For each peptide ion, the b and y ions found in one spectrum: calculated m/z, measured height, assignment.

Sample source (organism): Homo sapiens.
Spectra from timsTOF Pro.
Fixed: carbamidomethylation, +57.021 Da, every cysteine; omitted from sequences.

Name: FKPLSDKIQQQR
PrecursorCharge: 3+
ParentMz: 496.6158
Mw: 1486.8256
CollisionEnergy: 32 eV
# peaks
{276.171, 58} [b2]
{400.741, 100} [y6++]
{431.236, 53} [y3]
{458.254, 75} [y7++]
{501.770, 86} [y8++]
{559.295, 81} [y4]
{606.838, 53} [y10++]
{672.379, 63} [y5]
{800.474, 78} [y6]
{915.501, 49} [y7]
{1002.533, 62} [y8]
{1115.617, 58} [y9]

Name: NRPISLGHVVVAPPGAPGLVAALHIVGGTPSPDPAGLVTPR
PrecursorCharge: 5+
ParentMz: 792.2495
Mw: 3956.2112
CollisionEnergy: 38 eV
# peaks
{272.172, 40} [y2]
{373.219, 33} [y3]
{405.745, 47} [y8++]
{438.246, 35} [b8++]
{472.288, 28} [y4]
{481.288, 4} [b4]
{487.780, 35} [b9++]
{511.785, 48} [y10++]
{537.314, 68} [b10++]
{586.849, 27} [b11++]
{622.367, 51} [b12++]
{642.393, 24} [y6]
{681.404, 17} [b6]
{713.430, 50} [y7]
{783.449, 100} [b16++]
{810.483, 87} [y8]
{860.486, 68} [b18++]
{875.485, 28} [b8]
{925.510, 41} [y9]
{974.553, 17} [b9]
{1022.563, 42} [y10]
{1109.595, 25} [y11]
{1206.648, 26} [y12]
{1243.727, 15} [b12]

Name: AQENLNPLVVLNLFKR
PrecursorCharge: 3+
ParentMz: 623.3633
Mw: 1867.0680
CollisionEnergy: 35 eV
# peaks
{282.187, 57} [y4++]
{329.146, 66} [b3]
{494.819, 62} [y8++]
{551.361, 69} [y9++]
{556.273, 38} [b5]
{563.366, 32} [y4]
{599.887, 100} [y10++]
{656.909, 66} [y11++]
{670.315, 12} [b6]
{677.409, 75} [y5]
{767.368, 42} [b7]
{770.472, 79} [y13++]
{790.493, 48} [y6]
{880.452, 6} [b8]
{889.562, 51} [y7]
{988.630, 35} [y8]
{1101.714, 34} [y9]
{1198.767, 40} [y10]
{1312.810, 39} [y11]

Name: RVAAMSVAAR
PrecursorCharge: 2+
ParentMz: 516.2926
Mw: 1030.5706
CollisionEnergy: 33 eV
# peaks
{256.177, 100} [b2]
{529.292, 29} [b5]
{616.324, 87} [b6]
{705.371, 69} [y7]
{715.392, 66} [b7]
{776.408, 52} [y8]
{857.466, 96} [b9]
{875.477, 66} [y9]

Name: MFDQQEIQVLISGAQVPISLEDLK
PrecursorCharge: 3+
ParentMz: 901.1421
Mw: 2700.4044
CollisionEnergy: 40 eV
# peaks
{260.197, 53} [y2]
{704.383, 97} [y6]
{779.303, 51} [b6]
{892.387, 98} [b7]
{914.519, 100} [y8]
{1013.588, 91} [y9]
{1020.445, 58} [b8]
{1119.514, 64} [b9]
{1141.646, 71} [y10]

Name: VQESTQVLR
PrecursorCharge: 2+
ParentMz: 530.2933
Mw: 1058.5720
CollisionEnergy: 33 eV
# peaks
{288.203, 9} [y2]
{387.271, 22} [y3]
{515.330, 16} [y4]
{545.257, 23} [b5]
{616.378, 24} [y5]
{703.410, 45} [y6]
{832.452, 100} [y7]
{960.511, 16} [y8]

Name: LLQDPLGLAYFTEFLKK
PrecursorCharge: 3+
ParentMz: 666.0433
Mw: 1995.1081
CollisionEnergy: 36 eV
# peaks
{275.208, 26} [y2]
{355.234, 77} [b3]
{470.261, 32} [b4]
{535.360, 64} [y4]
{538.295, 87} [y8++]
{567.314, 59} [b5]
{573.813, 100} [y9++]
{658.866, 78} [y11++]
{664.403, 76} [y5]
{680.398, 66} [b6]
{737.419, 37} [b7]
{763.935, 64} [y13++]
{765.451, 44} [y6]
{850.503, 9} [b8]
{912.519, 67} [y7]
{921.540, 79} [b9]
{1075.582, 62} [y8]
{1146.619, 74} [y9]
{1259.703, 41} [y10]

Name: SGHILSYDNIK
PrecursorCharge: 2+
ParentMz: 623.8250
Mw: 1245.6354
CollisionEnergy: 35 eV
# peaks
{282.120, 100} [b3]
{395.204, 89} [b4]
{489.267, 93} [y4]
{508.288, 60} [b5]
{595.320, 88} [b6]
{739.362, 80} [y6]
{852.446, 53} [y7]
{873.410, 54} [b8]
{965.530, 63} [y8]
{987.453, 44} [b9]

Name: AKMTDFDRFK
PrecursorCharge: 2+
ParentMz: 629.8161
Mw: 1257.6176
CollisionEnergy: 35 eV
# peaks
{294.181, 100} [y2]
{565.309, 11} [y4]
{712.378, 65} [y5]
{827.405, 55} [y6]
{928.452, 57} [y7]
{1059.493, 47} [y8]

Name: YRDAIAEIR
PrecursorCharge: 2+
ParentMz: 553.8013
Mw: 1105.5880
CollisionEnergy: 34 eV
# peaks
{288.203, 99} [y2]
{320.172, 90} [b2]
{488.283, 80} [y4]
{506.236, 70} [b4]
{601.367, 27} [y5]
{619.320, 100} [b5]
{672.404, 44} [y6]
{690.357, 56} [b6]
{787.431, 40} [y7]
{819.400, 97} [b7]